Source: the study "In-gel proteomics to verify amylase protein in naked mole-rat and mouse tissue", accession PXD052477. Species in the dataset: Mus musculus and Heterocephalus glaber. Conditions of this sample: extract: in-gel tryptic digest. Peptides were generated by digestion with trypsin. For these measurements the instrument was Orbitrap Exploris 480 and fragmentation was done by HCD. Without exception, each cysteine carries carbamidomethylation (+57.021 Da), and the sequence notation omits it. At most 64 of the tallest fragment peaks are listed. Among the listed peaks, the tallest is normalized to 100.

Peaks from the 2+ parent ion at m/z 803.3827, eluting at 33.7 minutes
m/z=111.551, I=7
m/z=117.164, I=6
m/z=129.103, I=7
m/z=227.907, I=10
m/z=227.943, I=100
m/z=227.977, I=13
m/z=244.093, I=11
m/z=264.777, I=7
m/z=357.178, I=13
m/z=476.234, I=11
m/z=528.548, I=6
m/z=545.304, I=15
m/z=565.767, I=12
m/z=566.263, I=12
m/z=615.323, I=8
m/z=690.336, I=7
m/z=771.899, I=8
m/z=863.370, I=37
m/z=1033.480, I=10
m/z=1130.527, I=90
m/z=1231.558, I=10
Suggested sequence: SSSLTPGIGGSDSMGPR
How sure: good
Modifications: none; Calculated mass: 1604.7464 Da; Mass error: +2.7 ppm; Matched intensity: 46%; Bond coverage: 3 of 16; Order not shown by the fragments: S1-T5, G7-I8, G9-R17
Peak identities: {"244.093": "b3-H2O", "357.178": "b4-H2O", "476.234": "b5", "565.767": "y12^2", "863.370": "y9", "1033.480": "y11", "1130.527": "y12"}